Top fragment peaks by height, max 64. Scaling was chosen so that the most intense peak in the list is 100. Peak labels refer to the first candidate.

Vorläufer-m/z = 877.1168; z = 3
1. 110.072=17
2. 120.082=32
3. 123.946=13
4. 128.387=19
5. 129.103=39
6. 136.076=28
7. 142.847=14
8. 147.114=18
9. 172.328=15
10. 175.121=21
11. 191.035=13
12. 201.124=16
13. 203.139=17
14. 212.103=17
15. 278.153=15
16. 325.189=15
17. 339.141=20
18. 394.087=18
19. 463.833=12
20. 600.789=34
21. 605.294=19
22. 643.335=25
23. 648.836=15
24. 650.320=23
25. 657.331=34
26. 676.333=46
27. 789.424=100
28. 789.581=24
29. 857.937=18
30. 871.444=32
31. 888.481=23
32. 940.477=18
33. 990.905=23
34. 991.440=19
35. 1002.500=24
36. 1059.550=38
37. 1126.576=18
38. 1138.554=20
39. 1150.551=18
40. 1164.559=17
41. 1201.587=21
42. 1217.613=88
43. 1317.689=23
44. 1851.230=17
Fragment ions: {"110.072": "imm. H", "120.082": "imm. F", "175.121": "y1", "201.124": "int. LS", "339.141": "b3", "600.789": "b10²⁺", "605.294": "y5", "650.320": "y13-NH3²⁺", "657.331": "b11²⁺", "676.333": "y6", "789.424": "y7", "871.444": "b16²⁺", "888.481": "y8", "1059.550": "y10", "1217.613": "y12"}
Best match: SNHLSQKFEEIVGTGNVLASEVDR
Estimated probability: 0.90
Modified residues: none | Molecular formula: C112H181N33O40 | Monoisotopic mass: 2628.3144 Da | Explained intensity: 50% | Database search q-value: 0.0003 | Protein match: Glycolate oxidase subunit GlcD (C3Y92_09510, A0A4P6HL93) | Measured neutral mass: 2628.329 Da | Residues the ladder does not order: S1-H3, L4-E10, G13-T14, G15-N16, S20-D23

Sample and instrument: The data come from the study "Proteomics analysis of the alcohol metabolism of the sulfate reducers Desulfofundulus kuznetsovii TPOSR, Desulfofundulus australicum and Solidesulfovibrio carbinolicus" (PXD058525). Sample details: material: cells; genotype: wild type; treatment: electron donor: methanol; dose: 20 mM; medium: sulfate basal medium with cobalt and vitamin B12; time: mid-exponential phase. Proteins were digested with trypsin. Acquisition details: instrument Orbitrap Exploris 480, fragmentation HCD.